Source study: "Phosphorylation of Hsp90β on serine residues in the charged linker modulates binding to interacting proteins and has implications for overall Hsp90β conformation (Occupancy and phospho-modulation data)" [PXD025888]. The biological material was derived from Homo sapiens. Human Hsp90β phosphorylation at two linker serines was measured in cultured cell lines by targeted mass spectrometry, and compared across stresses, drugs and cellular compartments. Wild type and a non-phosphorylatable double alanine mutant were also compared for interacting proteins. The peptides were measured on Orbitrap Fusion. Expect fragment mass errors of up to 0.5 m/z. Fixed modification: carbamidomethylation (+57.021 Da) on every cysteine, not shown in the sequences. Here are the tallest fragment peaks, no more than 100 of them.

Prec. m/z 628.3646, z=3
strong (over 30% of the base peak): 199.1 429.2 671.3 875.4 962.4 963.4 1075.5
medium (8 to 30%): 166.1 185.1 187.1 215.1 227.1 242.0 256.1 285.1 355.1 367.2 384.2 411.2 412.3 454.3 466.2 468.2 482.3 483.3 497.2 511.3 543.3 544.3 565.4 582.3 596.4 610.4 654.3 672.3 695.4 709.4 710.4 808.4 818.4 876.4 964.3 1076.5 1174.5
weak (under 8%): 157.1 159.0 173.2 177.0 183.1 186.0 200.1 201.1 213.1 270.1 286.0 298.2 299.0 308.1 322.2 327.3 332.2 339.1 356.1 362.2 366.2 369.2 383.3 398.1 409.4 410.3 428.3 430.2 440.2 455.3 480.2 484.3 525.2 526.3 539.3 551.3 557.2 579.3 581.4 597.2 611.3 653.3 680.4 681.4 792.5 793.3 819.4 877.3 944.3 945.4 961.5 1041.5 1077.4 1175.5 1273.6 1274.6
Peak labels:
m/z 962.4: y8
m/z 875.4: y7
m/z 963.4: y8 13C
m/z 1075.5: y9
m/z 429.2: y3
m/z 671.3: y5
m/z 199.1: a2
m/z 610.4: b6
m/z 709.4: b7
m/z 543.3: y4
m/z 876.4: y7 13C
m/z 185.1: y1
m/z 818.4: y6
m/z 355.1: b3
m/z 411.2: y3-18
m/z 1076.5: y9 13C
m/z 511.3: b5
m/z 256.1: b5^2
m/z 1174.5: y10
m/z 710.4: b7 13C
m/z 215.1: y3^2
m/z 483.3: a5
m/z 582.3: a6
m/z 227.1: b2
m/z 384.2: a4
m/z 808.4: b8
m/z 672.3: y5 13C
m/z 654.3: y5-17
m/z 544.3: y4 13C
m/z 611.3: b6 13C
m/z 1175.5: y10 13C
m/z 819.4: y6 13C
m/z 681.4: a7
m/z 525.2: y4-18
m/z 1273.6: y11
m/z 430.2: y3 13C
m/z 332.2: y2
m/z 1274.6: y11 13C
m/z 653.3: y5-18
m/z 356.1: b3 13C
Top candidate: ILQGVVVVLSGFQNPFR(+10.01)
Confidence: high
PTMs: a heavy SILAC label on R17 | Precursor mass error: +0.8 ppm | Backbone bonds with an ion: 14 of 16 | Measured neutral mass: 1882.072 Da | Residues the ladder does not order: G4-V5